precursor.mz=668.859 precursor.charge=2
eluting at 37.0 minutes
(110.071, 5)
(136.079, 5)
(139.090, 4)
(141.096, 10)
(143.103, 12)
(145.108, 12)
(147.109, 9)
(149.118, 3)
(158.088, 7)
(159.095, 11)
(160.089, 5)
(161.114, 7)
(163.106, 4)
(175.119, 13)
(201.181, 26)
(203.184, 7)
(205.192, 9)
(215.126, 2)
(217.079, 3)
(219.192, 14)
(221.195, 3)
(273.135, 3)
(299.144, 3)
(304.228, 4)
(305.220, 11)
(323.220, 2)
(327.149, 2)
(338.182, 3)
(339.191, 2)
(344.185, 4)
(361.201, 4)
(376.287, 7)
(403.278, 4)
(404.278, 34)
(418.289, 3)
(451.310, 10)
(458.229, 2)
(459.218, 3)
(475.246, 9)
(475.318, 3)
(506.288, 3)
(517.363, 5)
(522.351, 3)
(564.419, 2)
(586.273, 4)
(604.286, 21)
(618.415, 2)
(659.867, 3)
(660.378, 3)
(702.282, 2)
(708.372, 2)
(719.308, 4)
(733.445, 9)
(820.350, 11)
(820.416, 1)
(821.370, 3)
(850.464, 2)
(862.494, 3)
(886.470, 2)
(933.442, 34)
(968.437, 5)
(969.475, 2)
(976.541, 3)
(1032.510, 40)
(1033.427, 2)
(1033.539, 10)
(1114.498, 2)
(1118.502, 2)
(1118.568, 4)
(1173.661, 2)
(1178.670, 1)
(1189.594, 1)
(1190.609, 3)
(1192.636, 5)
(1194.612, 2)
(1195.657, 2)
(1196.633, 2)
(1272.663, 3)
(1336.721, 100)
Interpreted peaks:
175.119: y(1)
361.201: y(2)
475.246: y(3)
604.286: y(4)
719.308: y(5)
820.350: y(6)
933.442: y(7)
404.278: b(1)
517.363: b(2)
618.415: b(3)
733.445: b(4)
862.494: b(5)
976.541: b(6)
586.273: y(4)-H2O
702.282: y(5)-NH3
458.229: y(7)-H2O^2+
376.287: a(1)
659.867: prec-H2O^2+
1336.721: prec
Sequences that fit:
#1 (+304.21)-VITDENWR (almost certain)
Calculated monoisotopic mass: 1335.7090 Da; Bond coverage: 7 of 7; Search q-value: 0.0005; Protein: Thioredoxin-related transmembrane protein 1 (TMX1, Q9H3N1); Position in protein: 33-40; Taxon: Homo sapiens; Precursor neutral mass: 1335.703 Da

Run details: In terms of species, the sample is from Homo sapiens. Sample conditions: strain: Calu-3; material: cells. Protease: trypsin. The measurements were made on TripleTOF 5600.